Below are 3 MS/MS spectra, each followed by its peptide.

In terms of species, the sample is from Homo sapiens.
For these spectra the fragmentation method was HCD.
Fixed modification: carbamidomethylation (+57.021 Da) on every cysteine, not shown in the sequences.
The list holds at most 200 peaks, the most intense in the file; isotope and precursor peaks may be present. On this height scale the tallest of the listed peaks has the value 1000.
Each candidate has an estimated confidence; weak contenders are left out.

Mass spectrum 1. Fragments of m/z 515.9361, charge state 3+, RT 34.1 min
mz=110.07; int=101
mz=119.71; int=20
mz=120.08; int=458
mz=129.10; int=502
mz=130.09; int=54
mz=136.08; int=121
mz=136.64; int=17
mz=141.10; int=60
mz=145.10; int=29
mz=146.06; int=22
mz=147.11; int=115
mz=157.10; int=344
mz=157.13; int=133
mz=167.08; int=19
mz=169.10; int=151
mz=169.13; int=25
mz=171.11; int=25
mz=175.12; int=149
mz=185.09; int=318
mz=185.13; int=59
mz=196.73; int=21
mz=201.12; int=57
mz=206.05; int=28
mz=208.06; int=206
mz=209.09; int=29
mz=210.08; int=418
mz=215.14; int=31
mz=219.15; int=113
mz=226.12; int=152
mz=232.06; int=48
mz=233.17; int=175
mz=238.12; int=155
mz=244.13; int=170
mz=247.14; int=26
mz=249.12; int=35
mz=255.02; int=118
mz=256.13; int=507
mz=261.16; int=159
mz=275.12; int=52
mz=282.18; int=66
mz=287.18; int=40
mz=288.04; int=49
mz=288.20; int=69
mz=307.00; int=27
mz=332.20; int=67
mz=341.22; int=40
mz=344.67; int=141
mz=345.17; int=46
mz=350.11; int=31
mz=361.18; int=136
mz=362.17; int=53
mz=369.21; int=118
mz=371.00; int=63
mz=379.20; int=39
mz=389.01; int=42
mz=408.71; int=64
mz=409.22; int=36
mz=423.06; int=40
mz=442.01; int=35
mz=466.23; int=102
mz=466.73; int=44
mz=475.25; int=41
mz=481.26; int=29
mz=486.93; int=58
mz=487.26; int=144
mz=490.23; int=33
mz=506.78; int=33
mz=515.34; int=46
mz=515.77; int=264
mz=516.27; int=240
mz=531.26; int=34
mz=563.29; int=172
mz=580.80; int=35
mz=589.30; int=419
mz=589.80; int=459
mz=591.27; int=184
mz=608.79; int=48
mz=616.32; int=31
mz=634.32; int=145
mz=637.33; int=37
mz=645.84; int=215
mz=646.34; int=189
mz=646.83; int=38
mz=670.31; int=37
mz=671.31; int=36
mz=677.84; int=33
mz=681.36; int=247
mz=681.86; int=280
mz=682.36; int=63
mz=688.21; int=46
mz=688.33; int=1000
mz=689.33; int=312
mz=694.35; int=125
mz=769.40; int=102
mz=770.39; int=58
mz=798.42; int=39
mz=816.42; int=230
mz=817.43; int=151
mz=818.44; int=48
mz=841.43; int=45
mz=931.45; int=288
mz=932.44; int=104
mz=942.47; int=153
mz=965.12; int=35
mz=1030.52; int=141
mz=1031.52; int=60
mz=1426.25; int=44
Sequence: SPALFVDKPTEGER
Est. probability: 99%
Not ruled out: none
Interpreted peaks:
688.33: y6
256.13: b3
589.80: y10++ 13C
120.08: imm. F
589.30: y10++
157.10: a2
185.09: b2
689.33: y6 13C
931.45: y8
681.86: y12++ 13C
681.36: y12++
816.42: y7
645.84: y11++
646.34: y11++ 13C
591.27: y5
233.17: internal LF-CO
244.13: internal DK
261.16: internal LF
238.12: b3-H2O
169.10: internal PA
175.12: y1
344.67: y6++
1030.52: y9
361.18: y3
157.13: internal AL-CO
369.21: b4
219.15: internal FV-CO
466.23: y8++
332.20: internal ALF
282.18: internal PAL
408.71: y7++
682.36: y12++ 13C2
141.10: internal PA-CO
185.13: internal AL
486.93: y13+++
362.17: internal FVD
345.17: y6++ 13C
466.73: y8++ 13C
475.25: internal LFVD
341.22: a4
798.42: y7-H2O
670.31: y6-H2O
409.22: y7++ 13C
490.23: y4
247.14: internal FV
167.08: b2-H2O

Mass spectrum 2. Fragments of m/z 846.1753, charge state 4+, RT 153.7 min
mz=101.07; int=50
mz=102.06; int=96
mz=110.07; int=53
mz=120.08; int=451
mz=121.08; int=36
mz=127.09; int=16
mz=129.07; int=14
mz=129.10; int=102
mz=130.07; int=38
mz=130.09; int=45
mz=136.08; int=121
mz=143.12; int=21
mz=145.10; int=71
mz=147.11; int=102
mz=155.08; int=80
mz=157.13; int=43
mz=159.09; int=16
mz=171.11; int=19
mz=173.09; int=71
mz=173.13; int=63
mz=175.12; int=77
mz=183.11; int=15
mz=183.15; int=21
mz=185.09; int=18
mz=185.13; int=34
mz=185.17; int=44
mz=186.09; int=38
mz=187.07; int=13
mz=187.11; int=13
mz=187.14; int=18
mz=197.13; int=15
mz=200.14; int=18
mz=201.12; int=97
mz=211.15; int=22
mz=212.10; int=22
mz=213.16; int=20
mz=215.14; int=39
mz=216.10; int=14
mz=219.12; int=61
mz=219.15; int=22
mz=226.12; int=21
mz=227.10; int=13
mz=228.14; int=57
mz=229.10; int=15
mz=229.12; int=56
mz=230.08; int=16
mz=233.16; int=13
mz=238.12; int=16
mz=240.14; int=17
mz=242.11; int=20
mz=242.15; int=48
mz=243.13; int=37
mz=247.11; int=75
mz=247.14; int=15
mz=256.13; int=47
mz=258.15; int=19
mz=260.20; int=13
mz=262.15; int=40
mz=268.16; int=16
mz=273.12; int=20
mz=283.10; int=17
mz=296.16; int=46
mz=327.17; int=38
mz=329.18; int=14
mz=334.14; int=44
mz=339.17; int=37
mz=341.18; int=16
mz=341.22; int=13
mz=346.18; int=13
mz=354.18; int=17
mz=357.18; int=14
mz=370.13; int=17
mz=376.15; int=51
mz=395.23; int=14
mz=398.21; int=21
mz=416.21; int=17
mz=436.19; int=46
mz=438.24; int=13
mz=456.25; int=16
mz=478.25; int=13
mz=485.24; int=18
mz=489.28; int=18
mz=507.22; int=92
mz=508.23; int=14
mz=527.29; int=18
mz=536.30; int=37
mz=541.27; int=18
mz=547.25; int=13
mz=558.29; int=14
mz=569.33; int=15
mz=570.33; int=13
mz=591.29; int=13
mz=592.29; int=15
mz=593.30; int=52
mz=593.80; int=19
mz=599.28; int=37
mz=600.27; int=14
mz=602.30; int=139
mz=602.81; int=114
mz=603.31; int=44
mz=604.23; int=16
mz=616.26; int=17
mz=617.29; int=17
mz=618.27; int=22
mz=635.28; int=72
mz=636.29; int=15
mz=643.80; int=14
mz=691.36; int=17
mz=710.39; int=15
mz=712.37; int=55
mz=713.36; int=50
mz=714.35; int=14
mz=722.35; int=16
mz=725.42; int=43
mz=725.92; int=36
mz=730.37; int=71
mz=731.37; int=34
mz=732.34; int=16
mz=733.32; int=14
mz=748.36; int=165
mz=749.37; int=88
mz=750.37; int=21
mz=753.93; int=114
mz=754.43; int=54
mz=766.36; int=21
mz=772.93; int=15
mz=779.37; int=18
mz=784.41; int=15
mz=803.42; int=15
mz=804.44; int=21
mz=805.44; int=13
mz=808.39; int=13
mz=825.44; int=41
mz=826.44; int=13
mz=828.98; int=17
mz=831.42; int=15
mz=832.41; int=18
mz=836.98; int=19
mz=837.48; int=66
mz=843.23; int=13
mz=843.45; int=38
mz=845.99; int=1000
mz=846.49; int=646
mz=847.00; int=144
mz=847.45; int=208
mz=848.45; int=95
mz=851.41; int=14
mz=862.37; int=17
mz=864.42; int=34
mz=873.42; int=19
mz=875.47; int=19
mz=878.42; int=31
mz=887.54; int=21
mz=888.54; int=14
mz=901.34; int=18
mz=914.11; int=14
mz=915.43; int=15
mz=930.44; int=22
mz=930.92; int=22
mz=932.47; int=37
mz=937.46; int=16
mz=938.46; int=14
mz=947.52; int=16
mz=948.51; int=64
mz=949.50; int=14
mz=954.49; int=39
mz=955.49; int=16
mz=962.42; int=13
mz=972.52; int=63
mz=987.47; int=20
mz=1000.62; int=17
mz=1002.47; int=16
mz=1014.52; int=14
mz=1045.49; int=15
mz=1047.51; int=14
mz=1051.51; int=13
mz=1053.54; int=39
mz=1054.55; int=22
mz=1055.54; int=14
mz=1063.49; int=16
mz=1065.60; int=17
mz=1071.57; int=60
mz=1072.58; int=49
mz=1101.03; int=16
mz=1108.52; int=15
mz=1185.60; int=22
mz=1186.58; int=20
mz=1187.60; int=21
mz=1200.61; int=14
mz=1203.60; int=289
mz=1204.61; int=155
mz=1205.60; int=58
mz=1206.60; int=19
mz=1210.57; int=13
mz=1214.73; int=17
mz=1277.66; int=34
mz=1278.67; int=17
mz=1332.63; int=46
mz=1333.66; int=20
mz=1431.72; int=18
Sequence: TATAASNLIEVFVDGQSVM[+15.9949]VEPGTTVLQACEK
Est. probability: 90%
Not ruled out: none
Interpreted peaks:
120.08: imm. F
1203.60: y11
748.36: y6
1204.61: y11 13C
602.30: y11++
602.81: y11++ 13C
147.11: y1
129.10: y1-H2O
201.12: internal TV
102.06: imm. E
507.22: y4
749.37: y6 13C
155.08: b2-H2O
247.11: internal VM[+15.9949]
635.28: y5
173.09: b2
730.37: b8
145.10: a2
173.13: internal TV-CO
219.12: internal VM[+15.9949]-CO
1071.57: b11
228.14: internal NL
229.12: internal EV
712.37: b8-H2O
593.30: y11-H2O++
376.15: internal M[+15.9949]VE
101.07: imm. Q
1072.58: b11 13C
242.15: internal LQ
256.13: b3-H2O
436.19: y3
1332.63: y12
130.09: y1-NH3
185.17: internal VL-CO
334.14: internal SVM[+15.9949]
603.31: y11++ 13C2
825.44: b9-H2O
954.49: b10-H2O
215.14: internal IE-CO
1053.54: b11-H2O
186.09: internal GQ
327.17: b4-H2O
843.45: b9
130.07: y2-NH3++
243.13: internal IE
599.28: b7-H2O
121.08: imm. F 13C
731.37: b8 13C
219.15: internal VF-CO
1185.60: y11-H2O
1054.55: b11-H2O 13C
398.21: b5-H2O
750.37: y6 13C2
1186.58: y11-NH3
213.16: internal VL
273.12: internal ASN
258.15: y2-H2O
593.80: y11-H2O++ 13C
1431.72: y13
485.24: b6-H2O
200.14: internal NL-CO
416.21: b5
617.29: b7
456.25: internal PGTTV
955.49: b10-H2O 13C
183.11: internal TV-H2O
569.33: internal PGTTVL
247.14: internal VF
636.29: y5 13C
508.23: y4 13C
357.18: internal PGTT
1200.61: b12-H2O
216.10: internal QS
227.10: internal EP
346.18: internal VM[+15.9949]V
826.44: b9-H2O 13C
341.22: internal NLI
187.11: internal SV

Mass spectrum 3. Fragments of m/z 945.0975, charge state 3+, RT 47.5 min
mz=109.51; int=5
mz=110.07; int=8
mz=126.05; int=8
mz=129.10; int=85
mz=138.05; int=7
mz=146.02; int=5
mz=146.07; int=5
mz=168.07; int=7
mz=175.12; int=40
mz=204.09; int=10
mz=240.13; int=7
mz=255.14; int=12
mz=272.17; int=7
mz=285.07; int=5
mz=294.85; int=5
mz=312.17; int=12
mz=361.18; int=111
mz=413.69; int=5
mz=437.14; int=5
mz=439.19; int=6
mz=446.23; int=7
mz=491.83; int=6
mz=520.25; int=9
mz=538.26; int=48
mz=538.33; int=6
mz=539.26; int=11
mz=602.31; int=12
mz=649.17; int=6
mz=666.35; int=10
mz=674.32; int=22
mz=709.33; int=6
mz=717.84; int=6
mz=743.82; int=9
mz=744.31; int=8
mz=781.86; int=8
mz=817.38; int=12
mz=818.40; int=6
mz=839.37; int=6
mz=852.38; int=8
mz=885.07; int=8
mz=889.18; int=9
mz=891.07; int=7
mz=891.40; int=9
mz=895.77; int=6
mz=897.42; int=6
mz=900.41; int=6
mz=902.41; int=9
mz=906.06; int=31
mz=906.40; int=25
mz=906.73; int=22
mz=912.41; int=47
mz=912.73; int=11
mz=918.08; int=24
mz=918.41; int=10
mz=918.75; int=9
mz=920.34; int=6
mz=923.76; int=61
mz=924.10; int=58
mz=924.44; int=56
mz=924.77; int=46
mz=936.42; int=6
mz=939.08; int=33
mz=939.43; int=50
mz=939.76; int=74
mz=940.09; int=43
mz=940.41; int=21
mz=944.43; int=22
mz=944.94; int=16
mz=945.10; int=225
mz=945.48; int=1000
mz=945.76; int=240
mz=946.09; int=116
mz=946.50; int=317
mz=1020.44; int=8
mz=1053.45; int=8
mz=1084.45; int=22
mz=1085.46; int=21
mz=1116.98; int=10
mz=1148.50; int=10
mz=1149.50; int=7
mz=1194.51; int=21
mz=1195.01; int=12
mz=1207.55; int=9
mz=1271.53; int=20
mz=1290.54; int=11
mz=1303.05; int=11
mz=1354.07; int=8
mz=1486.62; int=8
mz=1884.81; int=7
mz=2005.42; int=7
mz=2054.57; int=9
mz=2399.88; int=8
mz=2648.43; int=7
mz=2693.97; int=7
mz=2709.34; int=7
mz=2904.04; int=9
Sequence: KTSEGVTNEKGTDSQAM[+15.9949]EEEKPEGHV
Est. probability: 90%
Not ruled out: none
Interpreted peaks:
939.76: p-NH3+++ 13C
923.76: p-CH4SO+++
924.10: p-CH4SO+++ 13C
924.44: p-CH4SO+++ 13C2
939.43: p-NH3+++
538.26: y5
924.77: p-CH4SO+++ 13C3
940.09: p-NH3+++ 13C2
939.08: p-H2O+++
674.32: b13++
1084.45: b20++
1194.51: y22++
1271.53: y11
312.17: y3
255.14: y2
817.38: b16++
1195.01: y22++ 13C
602.31: b6
539.26: y5 13C
1148.50: b21++
666.35: y6
743.82: y13++
520.25: y5-H2O
1207.55: y11-CH4SO
744.31: y13++ 13C
1486.62: y13
110.07: imm. H
781.86: b15++
446.23: b4
717.84: b14++
709.33: b14-NH3++